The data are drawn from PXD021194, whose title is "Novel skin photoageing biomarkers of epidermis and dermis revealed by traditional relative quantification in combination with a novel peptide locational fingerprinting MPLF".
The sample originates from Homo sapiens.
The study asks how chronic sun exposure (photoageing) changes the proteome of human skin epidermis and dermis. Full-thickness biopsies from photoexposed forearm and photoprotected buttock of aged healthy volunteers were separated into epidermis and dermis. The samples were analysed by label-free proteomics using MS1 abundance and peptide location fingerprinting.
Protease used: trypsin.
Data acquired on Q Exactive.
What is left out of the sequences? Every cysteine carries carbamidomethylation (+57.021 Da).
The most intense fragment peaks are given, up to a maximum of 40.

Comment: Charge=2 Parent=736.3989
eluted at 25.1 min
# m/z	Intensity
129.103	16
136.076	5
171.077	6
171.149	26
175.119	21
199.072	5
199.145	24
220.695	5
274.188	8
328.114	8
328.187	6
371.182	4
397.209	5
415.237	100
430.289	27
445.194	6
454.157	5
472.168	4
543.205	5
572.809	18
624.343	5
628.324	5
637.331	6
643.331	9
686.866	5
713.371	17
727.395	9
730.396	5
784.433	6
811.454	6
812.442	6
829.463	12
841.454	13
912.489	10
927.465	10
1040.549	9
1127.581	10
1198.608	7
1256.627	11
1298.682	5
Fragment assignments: y1 +R = 175.119, y2 +V = 274.188, y3 +R = 430.289, y6 +GQD = 730.396, y7 +V = 829.463, y7++ = 415.237, y10++ +SLD = 572.809, y11++ +E = 637.331, y12++ +V = 686.866, b2 +VV = 199.145, b3 +E = 328.187, b6 +SLD = 643.331, b11 = 1198.608, y6-NH3 = 713.371, y7-H2O = 811.454, y7-NH3 = 812.442, y9-NH3 = 1040.549, y10-NH3 = 1127.581, y11-NH3 = 1256.627, y11-H2O++ = 628.324, b4-H2O = 397.209, a2 = 171.149, p-H2O++ = 727.395, internal-ESLD = 445.194
Likeliest peptide: VVESLDVGQDRVR
Confidence: 99%
Modifications: none
Elemental formula: C61H106N20O22
Calculated mass: 1470.7791 Da
Explained intensity: 76%
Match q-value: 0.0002
Organism: Homo sapiens
Precursor neutral mass: 1470.783 Da
Stretches of unproven order: S4-D6, G8-D10